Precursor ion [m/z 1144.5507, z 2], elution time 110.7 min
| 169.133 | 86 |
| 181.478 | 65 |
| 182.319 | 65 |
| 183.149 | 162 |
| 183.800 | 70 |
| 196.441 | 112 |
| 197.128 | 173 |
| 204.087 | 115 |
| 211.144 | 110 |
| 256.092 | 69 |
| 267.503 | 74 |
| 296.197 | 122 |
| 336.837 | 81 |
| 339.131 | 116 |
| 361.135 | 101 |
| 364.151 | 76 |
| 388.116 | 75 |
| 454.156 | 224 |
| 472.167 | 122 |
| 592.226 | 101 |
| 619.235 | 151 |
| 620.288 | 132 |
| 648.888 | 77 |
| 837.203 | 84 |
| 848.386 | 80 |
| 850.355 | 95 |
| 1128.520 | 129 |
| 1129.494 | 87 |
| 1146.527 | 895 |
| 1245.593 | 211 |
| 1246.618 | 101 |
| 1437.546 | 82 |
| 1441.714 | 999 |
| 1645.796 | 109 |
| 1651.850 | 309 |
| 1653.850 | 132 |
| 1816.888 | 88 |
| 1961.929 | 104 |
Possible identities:
1) ESGTDFPIPVVPTVNDNETEK (confidence 90%)
Precursor mass error: +0.6 ppm | Bond coverage: 5 of 20 | Source protein: Septin-type G domain-containing protein (septin4b, A0A671WZY4) | Residues: 409-429 | Stretches of unproven order: E1-F6, P7-I8, P9-V10, P12-D16, N17-K21
Peak annotations:
- internal PV-CO, 169.133
- internal PI-CO, 183.149
- internal PV, 197.128
- internal PI, 211.144
- b3-H2O, 256.092
- internal PVV, 296.197
- internal SGTD, 361.135
- internal TDF, 364.151
- b5-H2O, 472.167
- b6-H2O, 619.235
- y5, 620.288
- y10-H2O, 1128.520
- y10-NH3, 1129.494
- y10, 1146.527
- y11, 1245.593
- y13, 1441.714
- y15, 1651.850

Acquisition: Origin (species): Sparus aurata. The sample: material: skin mucus; treatment: hypoxia. The peptides result from digestion with trypsin. Tandem mass spectra were obtained on Q Exactive.